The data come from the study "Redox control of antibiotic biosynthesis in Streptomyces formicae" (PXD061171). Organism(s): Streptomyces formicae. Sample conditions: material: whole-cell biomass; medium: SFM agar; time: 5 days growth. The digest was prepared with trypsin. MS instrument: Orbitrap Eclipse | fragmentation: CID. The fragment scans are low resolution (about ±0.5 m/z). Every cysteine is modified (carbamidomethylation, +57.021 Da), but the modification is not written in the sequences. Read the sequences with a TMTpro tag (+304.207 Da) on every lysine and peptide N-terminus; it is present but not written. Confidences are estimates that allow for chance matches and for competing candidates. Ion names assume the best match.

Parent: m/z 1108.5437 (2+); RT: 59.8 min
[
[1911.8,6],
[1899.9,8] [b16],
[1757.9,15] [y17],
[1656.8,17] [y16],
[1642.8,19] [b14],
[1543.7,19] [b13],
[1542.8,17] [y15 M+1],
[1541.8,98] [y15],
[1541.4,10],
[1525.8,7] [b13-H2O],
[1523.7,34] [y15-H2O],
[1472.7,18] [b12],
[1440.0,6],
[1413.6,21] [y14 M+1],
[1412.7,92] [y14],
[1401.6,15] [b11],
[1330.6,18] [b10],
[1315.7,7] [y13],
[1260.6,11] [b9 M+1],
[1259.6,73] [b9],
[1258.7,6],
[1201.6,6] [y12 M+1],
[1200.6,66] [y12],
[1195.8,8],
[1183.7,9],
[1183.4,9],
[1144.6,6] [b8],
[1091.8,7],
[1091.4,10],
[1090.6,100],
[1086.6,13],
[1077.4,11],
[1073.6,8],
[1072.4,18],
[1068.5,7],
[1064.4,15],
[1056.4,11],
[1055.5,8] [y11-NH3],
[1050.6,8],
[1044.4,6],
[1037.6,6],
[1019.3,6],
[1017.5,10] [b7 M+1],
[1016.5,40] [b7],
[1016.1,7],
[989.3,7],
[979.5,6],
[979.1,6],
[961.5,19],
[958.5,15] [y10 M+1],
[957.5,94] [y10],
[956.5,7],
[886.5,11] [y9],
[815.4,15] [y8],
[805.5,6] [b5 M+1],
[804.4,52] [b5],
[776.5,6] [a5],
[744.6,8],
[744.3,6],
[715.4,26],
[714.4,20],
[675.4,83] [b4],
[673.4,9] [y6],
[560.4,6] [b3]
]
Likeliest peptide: PGTDEPDQDAAAAVQEAAR, 99%
Modified residues: only the fixed ones
Calculated mass: 2215.0678 Da
Cleavages seen: 14 of 18
Taxon: Streptomyces formicae
Order not fixed by the main ion series: P1-G2, Q15-E16, A17-R19